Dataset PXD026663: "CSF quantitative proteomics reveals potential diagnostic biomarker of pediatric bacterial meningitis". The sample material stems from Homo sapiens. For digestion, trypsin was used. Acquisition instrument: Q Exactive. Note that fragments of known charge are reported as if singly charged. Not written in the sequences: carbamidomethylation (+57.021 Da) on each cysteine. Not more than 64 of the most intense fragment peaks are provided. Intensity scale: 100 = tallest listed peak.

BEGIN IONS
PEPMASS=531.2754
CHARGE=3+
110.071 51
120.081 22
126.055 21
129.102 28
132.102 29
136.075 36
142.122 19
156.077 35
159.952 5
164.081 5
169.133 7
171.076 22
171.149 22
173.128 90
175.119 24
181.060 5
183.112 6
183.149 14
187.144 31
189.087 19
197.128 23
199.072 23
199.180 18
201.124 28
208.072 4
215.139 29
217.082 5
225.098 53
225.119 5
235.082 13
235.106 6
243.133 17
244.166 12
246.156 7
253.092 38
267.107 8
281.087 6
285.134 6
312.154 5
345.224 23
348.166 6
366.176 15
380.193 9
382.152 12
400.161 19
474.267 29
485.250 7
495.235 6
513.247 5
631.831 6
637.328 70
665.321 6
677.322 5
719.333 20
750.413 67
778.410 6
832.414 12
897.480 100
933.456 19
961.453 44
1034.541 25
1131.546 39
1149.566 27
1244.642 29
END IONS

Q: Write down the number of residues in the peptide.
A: 13 amino acid residues.

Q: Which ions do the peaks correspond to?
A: y1 +R = 175.12, y2 +A = 246.16, y3 +V = 345.22, y4 +E = 474.27, y5 +Y = 637.33, y6 +L = 750.41, y7 +F = 897.48, y8 +H = 1034.54, y9 +N(deam) = 1149.57, y10++ +L = 631.83, b2 +ES = 217.08, y9-H2O = 1131.55, y10-H2O = 1244.64, b2-H2O = 199.07, b3-H2O = 312.15, b6-H2O = 677.32, b11-NH3++ = 665.32, a2 = 189.09, int. SL-CO = 173.13, int. SL-H2O = 183.11, int. SL = 201.12, int. N(deam)H-CO = 225.10, int. N(deam)H = 253.09, int. HF = 285.13, int. LN(deam)H = 366.18, int. N(deam)HF = 400.16, int. LN(deam)HF = 513.25, immonium H = 110.07, immonium F = 120.08, immonium Y = 136.08

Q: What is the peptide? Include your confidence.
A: ESLLN(deam)HFLYEVAR
Assignment confidence: almost certain, 98%

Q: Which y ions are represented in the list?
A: y1, y2, y3, y4, y5, y6, y7, y8, y9 and y10.